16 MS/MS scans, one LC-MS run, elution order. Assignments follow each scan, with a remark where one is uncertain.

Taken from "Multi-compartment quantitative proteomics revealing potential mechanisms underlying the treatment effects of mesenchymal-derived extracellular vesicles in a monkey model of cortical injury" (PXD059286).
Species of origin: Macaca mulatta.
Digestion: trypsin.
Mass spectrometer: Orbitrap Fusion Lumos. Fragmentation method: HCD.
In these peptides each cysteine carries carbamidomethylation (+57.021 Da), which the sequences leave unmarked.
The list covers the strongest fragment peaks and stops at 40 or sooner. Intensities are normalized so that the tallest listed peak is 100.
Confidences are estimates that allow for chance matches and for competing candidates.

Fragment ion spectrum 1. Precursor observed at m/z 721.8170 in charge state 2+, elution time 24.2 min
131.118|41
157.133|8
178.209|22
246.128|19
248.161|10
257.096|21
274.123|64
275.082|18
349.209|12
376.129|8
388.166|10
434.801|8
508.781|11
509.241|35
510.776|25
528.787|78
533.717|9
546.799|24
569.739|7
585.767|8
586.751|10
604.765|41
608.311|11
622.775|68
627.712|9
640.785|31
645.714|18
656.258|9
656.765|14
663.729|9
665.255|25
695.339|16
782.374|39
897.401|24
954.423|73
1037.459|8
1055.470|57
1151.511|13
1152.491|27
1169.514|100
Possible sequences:
1. LCNTGDSSVCTTK - firm, 99%
Modified residues: only the fixed ones
Matched intensity: 54%
Bonds covered: 10 of 12
Stretches of unproven order: L1-C2, T12-K13
Ion assignments:
  246.128 a2
  248.161 y2
  274.123 b2
  275.082 int. CN
  349.209 y3
  376.129 int. CNT
  388.166 b3
  509.241 y4
  608.311 y5
  656.765 y12-NH3++
  695.339 y6
  782.374 y7
  897.401 y8
  954.423 y9
  1037.459 y10-H2O
  1055.470 y10
  1151.511 y11-H2O
  1152.491 y11-NH3
  1169.514 y11

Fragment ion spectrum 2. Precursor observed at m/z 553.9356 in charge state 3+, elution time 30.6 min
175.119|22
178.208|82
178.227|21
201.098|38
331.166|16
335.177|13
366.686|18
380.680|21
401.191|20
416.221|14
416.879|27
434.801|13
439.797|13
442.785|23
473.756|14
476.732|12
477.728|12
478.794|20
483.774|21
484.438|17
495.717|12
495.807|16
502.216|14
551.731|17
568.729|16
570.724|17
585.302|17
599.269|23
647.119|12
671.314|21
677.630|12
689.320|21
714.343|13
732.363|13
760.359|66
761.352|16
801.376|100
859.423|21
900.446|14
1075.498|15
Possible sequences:
1. SVRWCAVSEHEATK - good, 90%
Modified residues: only the fixed ones
Matched intensity: 40%
Bonds covered: 6 of 13
Stretches of unproven order: S1-C5, H10-E11, A12-K14
Ion assignments:
  380.680 b6++
  401.191 y7++
  477.728 y9-NH3++
  585.302 y5
  671.314 b11++
  689.320 b5
  714.343 y6
  732.363 a6
  760.359 b6
  801.376 y7
  859.423 b7
  900.446 y8
  1075.498 b9

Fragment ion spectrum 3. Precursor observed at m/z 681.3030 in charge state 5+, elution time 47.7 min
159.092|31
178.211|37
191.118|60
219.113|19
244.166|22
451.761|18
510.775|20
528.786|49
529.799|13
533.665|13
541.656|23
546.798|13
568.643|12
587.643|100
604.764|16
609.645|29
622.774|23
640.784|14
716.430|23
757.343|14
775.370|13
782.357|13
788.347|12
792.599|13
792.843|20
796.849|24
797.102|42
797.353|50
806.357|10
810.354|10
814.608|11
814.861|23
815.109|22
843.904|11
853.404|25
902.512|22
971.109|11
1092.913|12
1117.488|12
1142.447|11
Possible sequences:
1. FACNSGYKIEGDNEMHCSEDGVWSKEKPK - good, 90%
Modified residues: only the fixed ones
Matched intensity: 25%
Bonds covered: 7 of 28
Stretches of unproven order: F1-A2, C3-M15, C17-D20, G21-V22, S24-K27, P28-K29
Ion assignments:
  159.092 imm(W)
  191.118 a2
  219.113 b2
  244.166 y2
  451.761 y7++
  529.799 y9++
  716.430 y6
  775.370 y13++
  843.904 y14++
  902.512 y7

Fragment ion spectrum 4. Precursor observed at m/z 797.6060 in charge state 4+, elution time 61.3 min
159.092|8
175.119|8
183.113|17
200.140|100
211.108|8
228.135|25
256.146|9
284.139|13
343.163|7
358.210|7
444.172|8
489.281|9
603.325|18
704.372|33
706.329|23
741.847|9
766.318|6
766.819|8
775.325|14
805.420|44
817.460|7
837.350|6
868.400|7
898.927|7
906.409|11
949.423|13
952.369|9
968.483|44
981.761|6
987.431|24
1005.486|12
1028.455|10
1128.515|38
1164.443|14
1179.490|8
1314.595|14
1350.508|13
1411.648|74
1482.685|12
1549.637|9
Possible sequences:
1. NLDENYCRNPDGEKAPWCYTTNSQVR - firm, 99%
Modified residues: only the fixed ones
Matched intensity: 76%
Bonds covered: 14 of 25
Protein's organism: Macaca mulatta
Stretches of unproven order: N1-L2, E4-N9, P10-D11, G12-K14, S23-V25
Ion assignments:
  159.092 imm(W)
  175.119 y1
  200.140 a2
  211.108 b2-NH3
  228.135 b2
  256.146 int. PW-CO
  284.139 int. PW
  343.163 b3
  444.172 int. PWC
  489.281 y4
  603.325 y5
  704.372 y6
  706.329 y11++
  741.847 y12++
  805.420 y7
  898.927 y15++
  968.483 y8
  987.431 y24+++
  1128.515 y9
  1179.490 b9
  1314.595 y10
  1411.648 y11
  1482.685 y12

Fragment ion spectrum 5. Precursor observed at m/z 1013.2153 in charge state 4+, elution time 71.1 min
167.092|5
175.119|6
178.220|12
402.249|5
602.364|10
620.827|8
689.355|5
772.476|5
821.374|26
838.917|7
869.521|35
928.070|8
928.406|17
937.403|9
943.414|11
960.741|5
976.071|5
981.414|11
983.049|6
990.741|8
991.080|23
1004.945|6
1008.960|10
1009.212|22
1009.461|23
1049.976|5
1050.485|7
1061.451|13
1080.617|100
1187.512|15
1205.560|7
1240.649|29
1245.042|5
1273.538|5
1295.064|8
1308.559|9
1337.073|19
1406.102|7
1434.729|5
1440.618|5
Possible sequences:
1. GSPVRQCRPNGMWDGETAVCDNGAGHCPNPGISLGAVR - good, 90%
Modified residues: only the fixed ones
Matched intensity: 74%
Bonds covered: 12 of 37
Protein's organism: Macaca mulatta
Stretches of unproven order: G1-D14, G15-V19, C20-D21, N22-A24, P28-N29, G31-I32, S33-L34, G35-V37
Ion assignments:
  175.119 y1
  402.249 y4
  602.364 y6
  620.827 y12++
  689.355 y13++
  772.476 y8
  821.374 b14++
  838.917 y17++
  869.521 y9
  937.403 b26+++
  990.741 b27+++
  991.080 b27+++ iso1
  1008.960 parent-NH3++++
  1009.212 parent-NH3++++ iso1
  1009.461 parent-NH3++++ iso2
  1049.976 b19++
  1050.485 b19++ iso1
  1080.617 y11
  1187.512 b21++
  1240.649 y12
  1308.559 b24++
  1337.073 b25++
  1434.729 y14

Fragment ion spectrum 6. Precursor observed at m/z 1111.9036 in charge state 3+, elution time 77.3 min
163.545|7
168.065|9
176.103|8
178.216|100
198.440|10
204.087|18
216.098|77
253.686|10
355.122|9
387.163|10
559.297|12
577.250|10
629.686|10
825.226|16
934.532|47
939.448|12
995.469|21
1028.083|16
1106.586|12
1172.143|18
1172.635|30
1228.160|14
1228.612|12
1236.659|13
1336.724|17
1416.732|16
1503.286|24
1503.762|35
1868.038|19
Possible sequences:
1. SQISSCSLQSSDSVPVGLCKGSLIRKPWEK - tentative, 60%
Ion assignments:
  216.098 b2
  559.297 y4
  934.532 y16++
  1172.143 y21++
  1172.635 y21++ iso1
  1503.286 y27++
  1868.038 y16

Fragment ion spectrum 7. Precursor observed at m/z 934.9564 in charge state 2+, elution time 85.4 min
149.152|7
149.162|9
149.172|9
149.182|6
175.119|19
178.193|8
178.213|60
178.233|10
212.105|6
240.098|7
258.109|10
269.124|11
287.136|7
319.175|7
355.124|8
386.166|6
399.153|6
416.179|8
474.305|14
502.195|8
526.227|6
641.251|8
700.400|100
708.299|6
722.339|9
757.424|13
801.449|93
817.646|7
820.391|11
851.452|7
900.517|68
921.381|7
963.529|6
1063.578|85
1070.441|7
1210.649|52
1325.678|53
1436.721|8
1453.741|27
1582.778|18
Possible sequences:
1. GTQEQDFYVTPETVVR - firm, 99%
Modified residues: none
Matched intensity: 74%
Bonds covered: 10 of 15
Stretches of unproven order: G1-Q3, P11-E12, T13-V15
Ion assignments:
  175.119 y1
  240.098 int. QE-H2O
  258.109 int. QE
  269.124 b3-H2O
  287.136 b3
  386.166 int. QEQ
  399.153 b4-NH3
  416.179 b4
  474.305 y4
  526.227 b5-H2O
  641.251 b6-H2O
  700.400 y6
  801.449 y7
  900.517 y8
  1063.578 y9
  1210.649 y10
  1325.678 y11
  1436.721 y12-NH3
  1453.741 y12
  1582.778 y13

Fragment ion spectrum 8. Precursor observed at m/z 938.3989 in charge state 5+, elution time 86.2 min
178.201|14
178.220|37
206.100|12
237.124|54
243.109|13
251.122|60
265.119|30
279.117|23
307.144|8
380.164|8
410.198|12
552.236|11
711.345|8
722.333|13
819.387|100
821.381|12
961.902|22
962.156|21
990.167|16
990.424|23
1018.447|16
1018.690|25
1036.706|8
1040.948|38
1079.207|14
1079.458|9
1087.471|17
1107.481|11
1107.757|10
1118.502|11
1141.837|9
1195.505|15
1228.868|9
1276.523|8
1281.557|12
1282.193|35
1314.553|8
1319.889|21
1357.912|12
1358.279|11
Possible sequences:
1. MFTTAPDQVDKEDEDFQESNKMHSMNGFM[Oxidation]YGNQPGLNMCK - speculative, 35%
2. MFTTAPDQVDKEDEDFQESNKMHSM[Oxidation]NGFMYGNQPGLNMCK - speculative, 30%
3. MFTTAPDQVDKEDEDFQESNKM[Oxidation]HSMNGFMYGNQPGLNMCK - speculative, 25%
Ion assignments under the best match:
  251.122 a2
  279.117 b2
  307.144 y2
  380.164 b3
  410.198 y7++
  552.236 y4
  722.333 y6
  819.387 y7
  990.424 b17-H2O++
  1087.471 b28+++
  1118.502 y10

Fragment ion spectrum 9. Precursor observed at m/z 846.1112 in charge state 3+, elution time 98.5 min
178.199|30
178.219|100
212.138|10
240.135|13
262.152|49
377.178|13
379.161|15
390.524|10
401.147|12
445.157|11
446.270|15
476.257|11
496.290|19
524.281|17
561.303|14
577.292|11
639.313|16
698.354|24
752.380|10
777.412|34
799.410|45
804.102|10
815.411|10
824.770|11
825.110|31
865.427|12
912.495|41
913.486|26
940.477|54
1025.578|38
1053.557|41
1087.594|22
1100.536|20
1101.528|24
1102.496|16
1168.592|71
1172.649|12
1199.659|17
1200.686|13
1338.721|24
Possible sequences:
1. KM[Oxidation]LEEIM[Oxidation]KYEALILTHDASIR - good, 90%
Modified residues: oxidation on M2 and oxidation on M7
Matched intensity: 19%
Bonds covered: 6 of 20
Stretches of unproven order: K1-L12, A18-R21
Ion assignments:
  212.138 b2-CH4SO
  446.270 y4
  561.303 y5
  698.354 y6
  799.410 y7
  912.495 y8
  1025.578 y9

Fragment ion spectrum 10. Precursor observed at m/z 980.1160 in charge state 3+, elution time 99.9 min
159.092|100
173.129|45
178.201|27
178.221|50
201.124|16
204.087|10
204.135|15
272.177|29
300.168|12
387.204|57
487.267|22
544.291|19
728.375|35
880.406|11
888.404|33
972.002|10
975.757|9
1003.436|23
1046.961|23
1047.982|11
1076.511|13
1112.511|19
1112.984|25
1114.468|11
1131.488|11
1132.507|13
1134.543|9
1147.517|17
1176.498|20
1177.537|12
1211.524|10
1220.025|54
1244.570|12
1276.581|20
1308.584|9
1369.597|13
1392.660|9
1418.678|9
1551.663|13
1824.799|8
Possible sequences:
1. SIWLSQMSCSGREATLQDCPSGPWGK - firm, 99%
Modified residues: only the fixed ones
Matched intensity: 67%
Bonds covered: 13 of 25
Stretches of unproven order: S1-I2, Q6-M7, S8-T15, P20-S21, P23-W24, G25-K26
Ion assignments:
  159.092 imm(W)
  173.129 a2
  201.124 b2
  204.135 y2
  272.177 int. IW-CO
  300.168 int. IW
  387.204 b3
  487.267 y4
  544.291 y5
  728.375 y7
  888.404 y8
  1003.436 y9
  1046.961 y19++
  1114.468 y10-NH3
  1131.488 y10
  1176.498 y21++
  1211.524 y22-NH3++
  1220.025 y22++
  1244.570 y11
  1276.581 y23++
  1369.597 y24++

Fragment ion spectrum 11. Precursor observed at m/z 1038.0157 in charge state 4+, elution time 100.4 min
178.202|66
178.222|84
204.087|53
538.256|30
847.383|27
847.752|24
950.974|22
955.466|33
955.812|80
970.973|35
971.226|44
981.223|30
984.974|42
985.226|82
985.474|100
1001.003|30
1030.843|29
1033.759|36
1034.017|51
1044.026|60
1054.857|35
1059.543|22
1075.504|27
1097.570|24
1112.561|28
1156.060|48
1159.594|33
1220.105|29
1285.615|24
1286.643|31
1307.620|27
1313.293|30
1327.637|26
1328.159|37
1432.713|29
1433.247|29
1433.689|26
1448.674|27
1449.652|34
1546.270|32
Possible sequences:
1. VLGPFCGEKAPEPINTQSHSVLILFHSDNSGENRGWR - good, 90%
Modified residues: only the fixed ones
Matched intensity: 46%
Bonds covered: 10 of 36
Stretches of unproven order: V1-L2, G3-A10, P11-E12, P13-I14, N15-T16, S20-V21, L22-D28, N29-R37
Ion assignments:
  538.256 y9++
  950.974 y16++
  955.466 y25+++
  984.974 y35++++
  985.226 y35++++ iso1
  985.474 y35++++ iso2
  1030.843 y27+++
  1033.759 parent-NH3++++
  1034.017 parent-NH3++++ iso1
  1044.026 y18++
  1059.543 b10
  1075.504 y9
  1112.561 y19++
  1156.060 y20++
  1220.105 y21++
  1285.615 b12
  1327.637 y23++
  1432.713 y25++

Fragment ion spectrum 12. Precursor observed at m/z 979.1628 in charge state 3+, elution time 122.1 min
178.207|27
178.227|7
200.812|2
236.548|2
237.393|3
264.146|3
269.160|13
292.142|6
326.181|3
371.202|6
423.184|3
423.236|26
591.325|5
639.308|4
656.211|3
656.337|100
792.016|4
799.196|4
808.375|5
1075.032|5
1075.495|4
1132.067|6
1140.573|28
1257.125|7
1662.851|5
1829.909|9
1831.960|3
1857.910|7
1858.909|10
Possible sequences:
1. RVDAVDPPYPRSIAQYWLGCPAPGHL - good, 90%
Modified residues: only the fixed ones
Matched intensity: 67%
Bonds covered: 7 of 25
Stretches of unproven order: R1-D3, A4-D6, P7-L18, G19-C20, P21-A22, H25-L26
Ion assignments:
  269.160 y2
  292.142 int. PGH
  326.181 y3
  371.202 b3
  423.236 y4
  591.325 y6
  639.308 b6-NH3
  656.337 b6
  808.375 y8
  1132.067 y20-NH3++
  1140.573 y20++
  1257.125 b22++

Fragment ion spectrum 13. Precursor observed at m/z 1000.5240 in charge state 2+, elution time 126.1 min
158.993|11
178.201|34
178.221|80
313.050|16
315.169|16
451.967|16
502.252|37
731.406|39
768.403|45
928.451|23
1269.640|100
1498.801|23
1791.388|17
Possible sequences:
1. KADVGFLPPFPTLDPEEK - tentative, 60%
Ion assignments:
  315.169 b3
  502.252 y4
  731.406 b7
  928.451 y8
  1269.640 y11
  1498.801 b14

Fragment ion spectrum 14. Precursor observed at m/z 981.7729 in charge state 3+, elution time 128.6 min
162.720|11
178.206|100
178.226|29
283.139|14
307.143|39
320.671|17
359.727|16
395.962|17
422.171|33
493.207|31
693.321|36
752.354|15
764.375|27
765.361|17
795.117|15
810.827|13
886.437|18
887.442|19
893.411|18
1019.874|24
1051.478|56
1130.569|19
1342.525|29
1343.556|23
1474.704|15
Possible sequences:
1. AAFGQGSGPIMLDEVQCMGTEASLADCK - good, 90%
Modified residues: only the fixed ones
Matched intensity: 50%
Bonds covered: 10 of 27
Stretches of unproven order: A1-I10, M11-L12, D13-Q16, C17-M18, G19-T20, S23-L24, C27-K28
Ion assignments:
  307.143 y2
  422.171 y3
  493.207 y4
  693.321 y6
  764.375 y7
  886.437 b10
  887.442 b10 iso1
  893.411 y8
  1051.478 y10
  1130.569 b12
  1342.525 y12

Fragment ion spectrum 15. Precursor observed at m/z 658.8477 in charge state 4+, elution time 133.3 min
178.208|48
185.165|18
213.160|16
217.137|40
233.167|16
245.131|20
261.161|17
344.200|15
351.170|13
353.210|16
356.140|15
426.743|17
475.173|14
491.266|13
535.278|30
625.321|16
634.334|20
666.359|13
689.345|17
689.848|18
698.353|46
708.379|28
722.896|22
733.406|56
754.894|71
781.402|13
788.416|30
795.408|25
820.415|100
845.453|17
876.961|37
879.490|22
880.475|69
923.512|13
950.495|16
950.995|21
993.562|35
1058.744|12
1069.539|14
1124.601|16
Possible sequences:
1. FNKPFVFLMIEQNTKSPLFM[Oxidation]GK - good, 90%
Modified residues: oxidation on M20
Matched intensity: 76%
Bonds covered: 10 of 21
Stretches of unproven order: F1-F5, E11-T14, P17-F19, M20-K22
Ion assignments:
  217.137 int. PF-CO
  233.167 int. FL-CO
  245.131 int. PF
  261.161 int. FL
  344.200 int. PFV
  351.170 y3
  491.266 int. PFVF
  625.321 y11-NH3++
  634.334 b5
  666.359 y12-CH4SO++
  689.345 y12-H2O++
  689.848 y12-NH3++
  698.353 y12++
  708.379 y6
  722.896 y13-CH4SO++
  733.406 b6
  754.894 y13++
  788.416 y14-CH4SO++
  795.408 y7
  820.415 y14++
  876.961 y15++
  880.475 b7
  923.512 y8
  950.495 y16++
  950.995 y16++ iso1
  993.562 b8
  1124.601 b9

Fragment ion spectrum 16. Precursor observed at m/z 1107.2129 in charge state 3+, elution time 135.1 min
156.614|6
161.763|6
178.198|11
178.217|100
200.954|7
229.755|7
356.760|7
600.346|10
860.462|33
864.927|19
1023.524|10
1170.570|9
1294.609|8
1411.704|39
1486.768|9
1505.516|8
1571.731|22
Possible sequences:
1. GGSFRLLQEGQALEYVCPSGFYPYPVQTR - tentative, 60%
Ion assignments:
  600.346 y5
  860.462 y7
  1023.524 y8
  1411.704 y12
  1486.768 b14
  1571.731 y13